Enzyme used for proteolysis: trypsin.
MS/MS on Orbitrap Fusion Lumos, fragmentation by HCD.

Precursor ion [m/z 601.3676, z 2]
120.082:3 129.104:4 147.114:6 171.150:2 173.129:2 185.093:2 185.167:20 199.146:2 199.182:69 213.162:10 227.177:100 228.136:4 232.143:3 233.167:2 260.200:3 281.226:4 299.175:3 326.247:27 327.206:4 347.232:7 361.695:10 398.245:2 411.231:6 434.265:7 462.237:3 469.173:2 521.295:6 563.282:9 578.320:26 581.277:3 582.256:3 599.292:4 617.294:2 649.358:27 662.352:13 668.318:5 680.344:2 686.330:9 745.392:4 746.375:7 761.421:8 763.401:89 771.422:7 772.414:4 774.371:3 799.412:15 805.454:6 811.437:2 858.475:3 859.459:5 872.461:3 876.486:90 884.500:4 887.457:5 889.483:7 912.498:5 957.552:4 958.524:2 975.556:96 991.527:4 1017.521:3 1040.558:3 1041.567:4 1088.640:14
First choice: ILVINAGSSSIK, 0.99
Mods: none
Molecular formula: C53H96N14O17
Calculated monoisotopic mass: 1200.7078 Da
Precursor error: +10.7 ppm
Share of listed intensity explained: 78%
Cleavages seen: 11 of 11
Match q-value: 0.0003
Order not shown by the fragments: none
Ions assigned: y1-H2O+ at 129.104, y1+ at 147.114, internal LV-CO at 185.167, a2+ at 199.182, internal LV at 213.162, b2+ at 227.177, internal IN at 228.136, y2+ at 260.200, internal INA at 299.175, b3+ at 326.247, internal VIN at 327.206, y3+ at 347.232, internal VINA at 398.245, y4+ at 434.265, y5+ at 521.295, y6+ at 578.320, y7+ at 649.358, y8-H2O+ at 745.392, y8-NH3+ at 746.375, y8+ at 763.401, y9-H2O+ at 858.475, y9-NH3+ at 859.459, y9+ at 876.486, y10-H2O+ at 957.552, y10-NH3+ at 958.524, y10+ at 975.556, y11+ at 1088.640
Probable co-eluting peptide: NRPSSGSLIQVVTTEGR, charge 3, m/z 601.00; its peaks: y2+ at 232.143, y4+ at 462.237, y5+ at 563.282, b6+ at 599.292, y6+ at 662.352, b7+ at 686.330, y7+ at 761.421, b8+ at 799.412, y8+ at 889.483, b9+ at 912.498, b10+ at 1040.558